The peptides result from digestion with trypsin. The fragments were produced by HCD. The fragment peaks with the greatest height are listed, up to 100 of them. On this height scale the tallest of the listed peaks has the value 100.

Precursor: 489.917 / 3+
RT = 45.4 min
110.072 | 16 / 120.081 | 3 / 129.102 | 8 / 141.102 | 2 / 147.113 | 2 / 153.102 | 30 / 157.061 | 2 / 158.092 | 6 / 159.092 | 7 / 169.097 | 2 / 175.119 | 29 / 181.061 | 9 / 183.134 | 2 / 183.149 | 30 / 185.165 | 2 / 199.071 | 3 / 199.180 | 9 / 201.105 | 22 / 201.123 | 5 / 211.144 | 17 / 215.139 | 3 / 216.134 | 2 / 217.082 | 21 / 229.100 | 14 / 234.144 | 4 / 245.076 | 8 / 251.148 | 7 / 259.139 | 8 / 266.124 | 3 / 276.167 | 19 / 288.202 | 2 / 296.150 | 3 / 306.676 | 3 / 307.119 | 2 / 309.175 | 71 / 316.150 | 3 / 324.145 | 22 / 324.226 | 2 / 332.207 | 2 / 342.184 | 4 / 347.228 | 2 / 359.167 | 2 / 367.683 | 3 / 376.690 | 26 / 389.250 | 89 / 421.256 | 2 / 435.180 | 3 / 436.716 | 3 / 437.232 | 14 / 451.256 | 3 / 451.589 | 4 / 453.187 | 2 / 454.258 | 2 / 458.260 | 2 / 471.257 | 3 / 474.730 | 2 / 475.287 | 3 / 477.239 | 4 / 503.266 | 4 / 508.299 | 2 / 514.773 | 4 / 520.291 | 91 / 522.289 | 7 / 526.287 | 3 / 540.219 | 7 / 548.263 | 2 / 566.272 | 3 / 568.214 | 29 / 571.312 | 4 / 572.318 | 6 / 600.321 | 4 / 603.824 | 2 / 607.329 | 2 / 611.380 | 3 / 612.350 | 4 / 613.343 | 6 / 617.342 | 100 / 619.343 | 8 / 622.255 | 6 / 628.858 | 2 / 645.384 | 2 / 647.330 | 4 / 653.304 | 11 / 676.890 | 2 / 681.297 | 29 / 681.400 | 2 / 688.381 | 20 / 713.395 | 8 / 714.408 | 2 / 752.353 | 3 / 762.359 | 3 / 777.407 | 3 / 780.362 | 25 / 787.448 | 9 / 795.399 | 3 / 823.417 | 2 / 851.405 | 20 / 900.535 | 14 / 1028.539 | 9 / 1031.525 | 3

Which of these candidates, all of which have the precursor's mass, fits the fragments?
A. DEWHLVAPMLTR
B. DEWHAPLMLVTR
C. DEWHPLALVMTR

Select A (DEWHLVAPMLTR). Matching the b and y ions to the spectrum gives 15 for A, 7 for B and 7 for C.

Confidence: high
Explained peaks:
  110.07 immonium H
  141.10 AP-CO internal
  158.09 y(1)-NH3
  159.09 immonium W
  169.10 AP internal
  175.12 y(1)
  201.11 PM-CO internal
  215.14 LT internal
  217.08 a(2)
  229.10 PM internal
  245.08 b(2)
  251.15 HL internal
  259.14 y(2)-NH3
  276.17 y(2)
  296.15 WH-CO internal
  309.18 y(5)^2+
  324.15 WH internal
  342.18 PML internal
  389.25 y(3)
  421.26 HLVA internal
  435.18 EWH-H2O internal
  437.23 WHL internal
  453.19 EWH internal
  474.73 b(8)^2+
  503.27 y(4)-NH3
  520.29 y(4)
  540.22 a(4)
  566.27 EWHL internal
  568.21 b(4)
  600.32 y(5)-NH3
  603.82 y(10)-NH3^2+
  617.34 y(5)
  653.30 a(5)
  681.30 b(5)
  688.38 y(6)
  762.36 b(6)-H2O
  780.36 b(6)
  787.45 y(7)
  851.41 b(7)
  900.54 y(8)